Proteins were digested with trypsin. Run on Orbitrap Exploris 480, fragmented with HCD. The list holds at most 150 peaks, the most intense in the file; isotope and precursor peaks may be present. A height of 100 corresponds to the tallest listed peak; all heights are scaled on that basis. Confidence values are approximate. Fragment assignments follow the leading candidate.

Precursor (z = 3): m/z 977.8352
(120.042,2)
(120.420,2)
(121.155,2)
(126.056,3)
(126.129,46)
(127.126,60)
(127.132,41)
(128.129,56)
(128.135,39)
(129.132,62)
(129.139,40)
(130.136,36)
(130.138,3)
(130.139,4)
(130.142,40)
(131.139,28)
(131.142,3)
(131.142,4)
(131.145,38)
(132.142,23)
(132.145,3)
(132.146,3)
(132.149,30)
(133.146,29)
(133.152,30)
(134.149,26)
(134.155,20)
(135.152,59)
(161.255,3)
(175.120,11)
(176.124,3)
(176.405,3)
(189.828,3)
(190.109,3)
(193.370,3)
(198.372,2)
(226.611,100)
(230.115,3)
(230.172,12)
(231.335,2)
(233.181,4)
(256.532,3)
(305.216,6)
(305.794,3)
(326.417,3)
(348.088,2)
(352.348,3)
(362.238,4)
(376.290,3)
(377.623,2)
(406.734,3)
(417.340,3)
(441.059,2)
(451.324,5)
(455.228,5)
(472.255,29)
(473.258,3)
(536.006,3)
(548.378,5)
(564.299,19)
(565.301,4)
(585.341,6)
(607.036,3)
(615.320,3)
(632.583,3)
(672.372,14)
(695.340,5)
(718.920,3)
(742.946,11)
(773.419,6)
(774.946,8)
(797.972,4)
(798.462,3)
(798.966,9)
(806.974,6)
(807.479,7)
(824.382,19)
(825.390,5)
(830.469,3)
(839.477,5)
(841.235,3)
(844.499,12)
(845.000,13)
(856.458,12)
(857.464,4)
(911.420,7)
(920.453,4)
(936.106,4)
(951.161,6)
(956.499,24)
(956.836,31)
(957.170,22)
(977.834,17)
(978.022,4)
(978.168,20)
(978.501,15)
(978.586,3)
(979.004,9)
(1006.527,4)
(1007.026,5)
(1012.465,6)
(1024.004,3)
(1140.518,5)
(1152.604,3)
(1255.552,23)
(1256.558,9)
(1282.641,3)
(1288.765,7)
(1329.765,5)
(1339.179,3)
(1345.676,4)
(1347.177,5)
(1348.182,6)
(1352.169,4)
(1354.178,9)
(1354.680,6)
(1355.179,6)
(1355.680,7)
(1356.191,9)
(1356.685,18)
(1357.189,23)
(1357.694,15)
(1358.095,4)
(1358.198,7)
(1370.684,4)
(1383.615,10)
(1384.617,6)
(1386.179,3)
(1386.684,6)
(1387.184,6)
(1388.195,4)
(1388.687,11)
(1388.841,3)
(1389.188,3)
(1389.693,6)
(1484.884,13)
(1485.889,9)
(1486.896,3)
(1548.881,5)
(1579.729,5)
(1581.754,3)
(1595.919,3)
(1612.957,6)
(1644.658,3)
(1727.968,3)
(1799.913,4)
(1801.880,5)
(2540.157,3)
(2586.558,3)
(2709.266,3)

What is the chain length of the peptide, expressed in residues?
It has 21 residues.

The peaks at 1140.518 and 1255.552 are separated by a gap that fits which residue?
The separation is 115.034, consistent with aspartate (D) at residue mass 115.027.

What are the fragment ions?
129.132  reporter
127.126  reporter
135.152  reporter
128.129  reporter
126.129  reporter
127.132  reporter
130.142  reporter
129.139  reporter
128.135  reporter
131.145  reporter
130.136  reporter
956.836  p-CH4SO 3+ iso1
133.152  reporter
132.149  reporter
472.255  y4
133.146  reporter
131.139  reporter
134.149  reporter
956.499  p-CH4SO 3+
132.142  reporter
1255.552  b9
957.170  p-CH4SO 3+ iso2
978.168  p 3+ iso1
134.155  reporter
564.299  b3
824.382  b5
977.834  p 3+
978.501  p 3+ iso2
672.372  y6
1484.884  y11-CH4SO
856.458  y8-CH4SO
175.120  y1
742.946  y11-CH4SO 2+
1383.615  b10
1485.889  y11-CH4SO iso1
1256.558  b9 iso1
774.946  y11 2+
1288.765  y9-CH4SO
911.420  b6
305.216  whole tag
773.419  y7
1384.617  b10 iso1
1012.465  b7
585.341  y5
1140.518  b8
1007.026  b13 2+ iso1
1579.729  b12
455.228  y4-NH3
695.340  b4
1548.881  y11
825.390  b5 iso1
565.301  b3 iso1
1370.684  b20-NH3 2+
130.139  reporter
1006.527  b13 2+
131.142  reporter
920.453  y8
857.464  y8-CH4SO iso1
362.238  b1
130.138  reporter
1486.896  y11-CH4SO iso2
1727.968  y13-CH4SO
132.146  reporter
473.258  y4 iso1
830.469  y12-NH3 2+
131.142  reporter
176.124  y1 iso1
132.145  reporter

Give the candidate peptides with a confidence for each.
[+304.2071]-GSDMESTQDQPVK[+304.2071]M[+15.9949]TSLPAER
Conf.: 99%